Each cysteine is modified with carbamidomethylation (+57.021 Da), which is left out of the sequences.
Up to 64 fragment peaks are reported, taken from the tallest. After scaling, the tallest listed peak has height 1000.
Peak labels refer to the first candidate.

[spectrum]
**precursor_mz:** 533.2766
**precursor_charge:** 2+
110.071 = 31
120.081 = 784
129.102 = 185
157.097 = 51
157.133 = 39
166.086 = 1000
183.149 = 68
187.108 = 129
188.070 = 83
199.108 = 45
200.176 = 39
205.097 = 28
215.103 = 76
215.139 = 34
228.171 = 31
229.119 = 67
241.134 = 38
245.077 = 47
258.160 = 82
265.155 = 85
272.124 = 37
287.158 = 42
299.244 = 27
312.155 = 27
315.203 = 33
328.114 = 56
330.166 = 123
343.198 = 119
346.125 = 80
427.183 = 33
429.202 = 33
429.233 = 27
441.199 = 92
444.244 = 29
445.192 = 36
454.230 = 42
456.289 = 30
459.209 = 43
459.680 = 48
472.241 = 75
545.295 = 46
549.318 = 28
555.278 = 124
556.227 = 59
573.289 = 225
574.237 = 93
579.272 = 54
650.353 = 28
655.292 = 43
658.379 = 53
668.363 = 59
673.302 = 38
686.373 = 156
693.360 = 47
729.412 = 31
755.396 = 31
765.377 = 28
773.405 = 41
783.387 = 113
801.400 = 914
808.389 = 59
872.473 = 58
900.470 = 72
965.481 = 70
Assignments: 166.086 (y1 +F), 265.155 (y2 +V), 228.171 (b2 +KV), 343.198 (b3 +D), 472.241 (b4 +E), 573.289 (b5 +T), 686.373 (b6 +L), 801.400 (b7 +D), 900.470 (b8 +V), 454.230 (b4-H2O), 555.278 (b5-H2O), 668.363 (b6-H2O), 783.387 (b7-H2O), 200.176 (a2), 315.203 (a3), 444.244 (a4), 545.295 (a5), 658.379 (a6), 773.405 (a7), 872.473 (a8), 187.108 (internal VD-CO), 215.103 (internal VD), 215.139 (internal TL), 229.119 (internal LD), 245.077 (internal DE), 312.155 (internal TLD-H2O), 328.114 (internal DET-H2O), 330.166 (internal TLD), 346.125 (internal DET), 429.233 (internal TLDV), 445.192 (internal VDET), 459.209 (internal DETL), 120.081 (immonium F)
Top hit: KVDETLDVF
ID confidence: 99%
Mods: none; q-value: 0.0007; From protein: Lipoprotein (CELE_Y43F8A.2, Q9U2G6); Species: Caenorhabditis elegans; Neutral mass: 1064.539 Da; Stretches of unproven order: K1-V2

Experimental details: The sample is from Caenorhabditis elegans. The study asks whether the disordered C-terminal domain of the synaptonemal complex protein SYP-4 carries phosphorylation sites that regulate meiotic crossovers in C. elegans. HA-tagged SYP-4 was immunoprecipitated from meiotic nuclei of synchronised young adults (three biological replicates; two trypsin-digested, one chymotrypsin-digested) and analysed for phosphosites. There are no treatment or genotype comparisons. Sample details: strain: syp-4::ha(ie29); gfp::cosa-1(meIs8); genotype: HA-tagged SYP-4, GFP-tagged COSA-1; material: meiotic nuclei from germline; time: young adult (48 hours after L1); medium: peptone-enriched nematode growth medium with E. coli OP50; treatment: bait: anti-HA antibody (SYP-4::HA); extract: anti-HA immunoprecipitation, in-gel digestion. Protease used: chymotrypsin.